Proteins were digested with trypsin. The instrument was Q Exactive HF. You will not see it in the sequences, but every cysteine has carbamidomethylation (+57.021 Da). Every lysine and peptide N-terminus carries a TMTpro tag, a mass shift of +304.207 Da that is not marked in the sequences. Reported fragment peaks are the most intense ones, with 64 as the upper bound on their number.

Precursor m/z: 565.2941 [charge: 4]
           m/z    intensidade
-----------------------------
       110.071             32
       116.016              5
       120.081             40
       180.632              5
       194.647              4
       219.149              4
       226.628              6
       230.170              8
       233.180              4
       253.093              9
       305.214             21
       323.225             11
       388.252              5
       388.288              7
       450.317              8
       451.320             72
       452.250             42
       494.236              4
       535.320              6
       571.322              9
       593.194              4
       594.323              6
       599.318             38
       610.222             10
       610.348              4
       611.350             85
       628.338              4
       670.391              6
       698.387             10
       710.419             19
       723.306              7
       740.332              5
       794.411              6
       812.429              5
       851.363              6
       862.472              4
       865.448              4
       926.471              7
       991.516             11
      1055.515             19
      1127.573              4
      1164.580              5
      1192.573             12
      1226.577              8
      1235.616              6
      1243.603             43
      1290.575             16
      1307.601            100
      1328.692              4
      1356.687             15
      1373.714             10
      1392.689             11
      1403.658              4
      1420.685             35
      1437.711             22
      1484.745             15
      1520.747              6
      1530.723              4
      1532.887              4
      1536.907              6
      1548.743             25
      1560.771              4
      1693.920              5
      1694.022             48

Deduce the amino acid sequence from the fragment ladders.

The 4+ precursor at m/z 565.2941 corresponds to a neutral mass of 2257.147 Da.

y series, read from the C-terminus, starting from water plus a proton (19.018):
y1 451.320: +432.302 = K(+304.21)
y2 611.350: +160.030 = C(+57.02)
y3 710.419: +99.069 = V
y(n) 1560.771: +850.352 = an unread stretch
Gap from the last y ion to MH+: 697.38 = an unread stretch

b series from the N-terminal end, starting value H+ (1.007):
b1 452.250: +451.243 = M(+15.99) with the terminal +304.21
b2 599.318: +147.068 = F
b3 698.387: +99.069 = V
b4 812.429: +114.042 = N
b5 926.471: +114.042 = N
b6 1055.515: +129.044 = E
b7 1192.573: +137.058 = H
b8 1307.601: +115.028 = D
b9 1420.685: +113.084 = L/I
b10 1548.743: +128.058 = Q
MH+ - H2O - last b ion: 691.40 = an unread stretch

The peptide in the match is M[+15.9949]FVNNEHDLQVCK, at 2257.148 Da by calculation. These steps cannot tell L from I.

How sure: firm, 99%
Labelled peaks: 110.071 immonium H | 120.081 immonium F | 253.093 int HD | 305.214 cleaved tag | 451.320 y1 | 452.250 b1 | 494.236 int HDLQ | 535.320 b2-CH4SO | 571.322 a2 | 594.323 y2-NH3 | 599.318 b2 | 611.350 y2 | 670.391 a3 | 698.387 b3 | 710.419 y3 | 794.411 b4-H2O | 812.429 b4 | 862.472 b5-CH4SO | 926.471 b5 | 991.516 b6-CH4SO | 1055.515 b6 | 1164.580 a7 | 1192.573 b7 | 1243.603 b8-CH4SO | 1290.575 b8-NH3 | 1307.601 b8 | 1356.687 b9-CH4SO | 1392.689 a9 | 1403.658 b9-NH3 | 1420.685 b9 | 1484.745 b10-CH4SO | 1520.747 a10 | 1530.723 b10-H2O | 1548.743 b10 | 1560.771 y10